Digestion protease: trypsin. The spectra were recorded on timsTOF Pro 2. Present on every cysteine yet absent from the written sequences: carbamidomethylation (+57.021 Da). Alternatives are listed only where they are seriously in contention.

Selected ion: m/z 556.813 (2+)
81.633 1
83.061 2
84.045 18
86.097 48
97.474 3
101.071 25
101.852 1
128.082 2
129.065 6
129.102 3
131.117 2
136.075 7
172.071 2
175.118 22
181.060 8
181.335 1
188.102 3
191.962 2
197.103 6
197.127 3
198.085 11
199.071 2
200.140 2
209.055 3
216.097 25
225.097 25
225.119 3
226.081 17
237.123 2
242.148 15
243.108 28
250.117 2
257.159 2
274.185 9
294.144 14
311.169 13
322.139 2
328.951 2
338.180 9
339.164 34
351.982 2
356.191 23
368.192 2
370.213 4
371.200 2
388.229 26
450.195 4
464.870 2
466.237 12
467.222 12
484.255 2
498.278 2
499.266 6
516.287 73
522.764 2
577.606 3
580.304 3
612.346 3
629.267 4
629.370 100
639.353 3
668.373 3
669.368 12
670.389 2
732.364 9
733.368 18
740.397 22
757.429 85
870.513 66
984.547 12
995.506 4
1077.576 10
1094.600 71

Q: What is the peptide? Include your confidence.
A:
1) QNLQIQNVR [99%]

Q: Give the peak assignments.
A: 175.118 (y1), 274.185 (y2), 388.229 (y3), 516.287 (y4), 629.370 (y5), 757.429 (y6), 870.513 (y7), 984.547 (y8), 243.108 (b2), 356.191 (b3), 257.159 (y2-NH3), 371.200 (y3-NH3), 498.278 (y4-H2O), 612.346 (y5-NH3), 740.397 (y6-NH3), 225.097 (b2-H2O), 226.081 (b2-NH3), 338.180 (b3-H2O), 339.164 (b3-NH3), 466.237 (b4-H2O), 467.222 (b4-NH3), 580.304 (b5-NH3), 101.071 (a1), 242.148 (int(LQ)), 84.045 (imm(Q-NH3)), 86.097 (imm(L/I))

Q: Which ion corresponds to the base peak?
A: The ion observed at m/z 629.370 is y5. It represents the last 5 residues (IQNVR), charge 1+.

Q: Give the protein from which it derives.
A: Ubiquitin-like domain-containing protein (GSPATT00012821001, A0D2P6), residues 43 to 51; it is shared, with other genes numbering 4.

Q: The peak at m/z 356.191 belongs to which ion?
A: That peak, m/z 356.191, is b3: the first 3 residues (QNL), charge 1+.

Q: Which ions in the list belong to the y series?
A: y1, y2, y3, y4, y5, y6, y7 and y8.